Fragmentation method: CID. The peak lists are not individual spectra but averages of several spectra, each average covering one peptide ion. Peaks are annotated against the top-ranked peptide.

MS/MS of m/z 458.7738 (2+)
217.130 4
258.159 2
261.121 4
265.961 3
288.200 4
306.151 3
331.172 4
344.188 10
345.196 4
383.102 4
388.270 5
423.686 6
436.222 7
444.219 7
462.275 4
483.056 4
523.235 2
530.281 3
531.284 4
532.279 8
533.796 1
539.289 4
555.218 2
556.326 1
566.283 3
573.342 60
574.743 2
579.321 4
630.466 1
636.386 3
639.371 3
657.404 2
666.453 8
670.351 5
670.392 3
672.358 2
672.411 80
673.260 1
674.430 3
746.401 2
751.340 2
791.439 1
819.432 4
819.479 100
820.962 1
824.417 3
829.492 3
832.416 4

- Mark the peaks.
  * 288.200 = y(2) +LR
* 573.342 = y(4) +WV
* 672.411 = y(5) +V
* 819.479 = y(6) +F
* 344.188 = b(3) +PFV
* 556.326 = y(4)-NH3
* 217.130 = a(2)
* 532.279 = FVWV internal
* 345.196 = b(3) 13C

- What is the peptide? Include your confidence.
  PFVWVLR, probability 98%

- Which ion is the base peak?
  The peak at m/z 819.479 is assigned to y(6), which represents the last 6 residues (FVWVLR), charge 1+.